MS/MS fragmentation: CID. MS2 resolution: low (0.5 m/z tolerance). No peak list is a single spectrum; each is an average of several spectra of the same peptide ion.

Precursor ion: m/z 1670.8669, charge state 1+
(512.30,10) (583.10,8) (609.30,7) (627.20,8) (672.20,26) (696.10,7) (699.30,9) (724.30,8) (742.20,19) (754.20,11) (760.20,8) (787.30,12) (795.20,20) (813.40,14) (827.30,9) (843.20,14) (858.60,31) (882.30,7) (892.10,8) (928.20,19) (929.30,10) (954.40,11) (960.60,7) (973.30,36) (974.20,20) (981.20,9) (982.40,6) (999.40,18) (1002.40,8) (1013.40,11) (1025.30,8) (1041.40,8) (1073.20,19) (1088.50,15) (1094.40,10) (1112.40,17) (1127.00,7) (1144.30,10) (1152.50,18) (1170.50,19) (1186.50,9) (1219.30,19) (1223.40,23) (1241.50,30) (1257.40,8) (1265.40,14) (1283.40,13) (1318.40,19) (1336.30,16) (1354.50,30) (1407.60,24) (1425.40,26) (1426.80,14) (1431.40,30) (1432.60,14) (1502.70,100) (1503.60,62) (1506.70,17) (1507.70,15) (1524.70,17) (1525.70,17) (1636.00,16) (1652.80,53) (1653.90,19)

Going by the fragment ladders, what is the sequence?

With a charge of 1+, the precursor at m/z 1670.8669 amounts to 1669.860 Da as a neutral molecule.

y ions, from the C-terminus, starting at water plus a proton (19.018):
y(n) 672.20: +653.18 = an unassigned stretch
y(n) 787.30: +115.10 = D
y(n) 858.60: +71.30 = A
y(n) 973.30: +114.70 = D
y(n) 1088.50: +115.20 = D
y(n) 1219.30: +130.80 = M
y(n) 1318.40: +99.10 = V
y(n) 1502.70: +184.30 = perhaps A + L/I, or P + S (order unknown)
Subtracting the last y ion from MH+: 168.17 = perhaps A + P (order unknown)

Starting from a proton (1.007), the b series reads from the N-terminus:
b(n) 813.40: +812.39 = an unassigned stretch
b(n) 999.40: +186.00 = perhaps W, or A + D, or E + G, or S + V (order unknown)
b(n) 1112.40: +113.00 = L/I
b(n) 1241.50: +129.10 = E
b(n) 1354.50: +113.00 = L/I
b(n) 1425.40: +70.90 = A
b(n) 1524.70: +99.30 = V
Step from the last b ion to MH+ less water: 128.16 = K/Q

Together the steps give <gap 168.17><gap 184.30>VMDDADLELAV(K/Q), with each open stretch written as its mass. I and L are not distinguished.

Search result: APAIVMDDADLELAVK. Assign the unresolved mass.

AP accounts for the 168.17 gap (calc. 168.090).
AI accounts for the 184.30 gap (calc. 184.121).
Whole peptide: calculated 1669.860 Da, measured 1669.860.

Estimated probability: 0.99
Assigned peaks:
| m/z | ion |
|---|---|
| 672.20 | y6 |
| 787.30 | y7 |
| 858.60 | y8 |
| 973.30 | y9 |
| 1088.50 | y10 |
| 1219.30 | y11 |
| 1318.40 | y12 |
| 1502.70 | y14 |
| 813.40 | b8 |
| 999.40 | b10 |
| 1112.40 | b11 |
| 1241.50 | b12 |
| 1354.50 | b13 |
| 1425.40 | b14 |
| 1524.70 | b15 |
| 795.20 | b8-H2O |
| 981.20 | b10-H2O |
| 1094.40 | b11-H2O |
| 1223.40 | b12-H2O |
| 1407.60 | b14-H2O |
| 1506.70 | b15-H2O |
| 1652.80 | p-H2O |
| 974.20 | y9 isotope |
| 1503.60 | y14 isotope |
| 1507.70 | b15-H2O isotope |
| 1525.70 | b15 isotope |